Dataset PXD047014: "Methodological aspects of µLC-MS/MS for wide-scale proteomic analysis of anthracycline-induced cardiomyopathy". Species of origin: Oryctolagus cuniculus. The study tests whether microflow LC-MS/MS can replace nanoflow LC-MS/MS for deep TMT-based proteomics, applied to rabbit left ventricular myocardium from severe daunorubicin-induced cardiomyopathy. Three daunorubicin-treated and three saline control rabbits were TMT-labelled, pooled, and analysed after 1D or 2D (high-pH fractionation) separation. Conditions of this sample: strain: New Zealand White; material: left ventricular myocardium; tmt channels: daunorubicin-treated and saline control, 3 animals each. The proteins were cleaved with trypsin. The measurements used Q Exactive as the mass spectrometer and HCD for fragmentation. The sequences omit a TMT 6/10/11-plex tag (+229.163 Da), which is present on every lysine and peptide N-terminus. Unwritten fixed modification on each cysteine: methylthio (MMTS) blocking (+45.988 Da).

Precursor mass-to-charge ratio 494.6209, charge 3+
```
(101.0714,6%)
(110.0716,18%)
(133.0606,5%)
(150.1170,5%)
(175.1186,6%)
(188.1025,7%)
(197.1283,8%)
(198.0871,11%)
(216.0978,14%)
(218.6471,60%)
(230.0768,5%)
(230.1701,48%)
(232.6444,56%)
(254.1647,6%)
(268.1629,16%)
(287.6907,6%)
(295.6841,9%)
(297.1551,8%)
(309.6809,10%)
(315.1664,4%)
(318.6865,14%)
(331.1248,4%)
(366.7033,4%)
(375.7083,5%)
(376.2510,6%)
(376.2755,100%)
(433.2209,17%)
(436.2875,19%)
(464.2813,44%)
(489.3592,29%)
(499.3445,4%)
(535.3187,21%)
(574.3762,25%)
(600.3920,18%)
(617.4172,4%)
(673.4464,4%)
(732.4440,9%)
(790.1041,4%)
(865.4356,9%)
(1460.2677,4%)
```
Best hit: PHATNDQLK
Certainty: secure, 99%
Mods: only the fixed ones
Chemical formula: C59[13C]8H110N16[15N]2O19
Share of listed intensity explained: 75%
Bond coverage: 7 of 8
Species: Oryctolagus cuniculus
Observed mass: 1480.841 Da
Identified fragments: y1 = 376.2755, b2++ = 232.6444, cleaved tag = 230.1701, b2 = 464.2813, y2 = 489.3592, b3 = 535.3187, a2 = 436.2875, y3-NH3 = 600.3920, imm(H) = 110.0716, b6++ = 433.2209, b3++ = 268.1629, internal-TN = 216.0978, b4++ = 318.6865, internal-TN-H2O = 198.0871, b4-H2O++ = 309.6809, y4 = 732.4440, b6 = 865.4356, internal-TN-CO = 188.1025, imm(Q) = 101.0714, b5++ = 375.7083, internal-ND = 230.0768, y3 = 617.4172, internal-TND = 331.1248, b5-H2O++ = 366.7033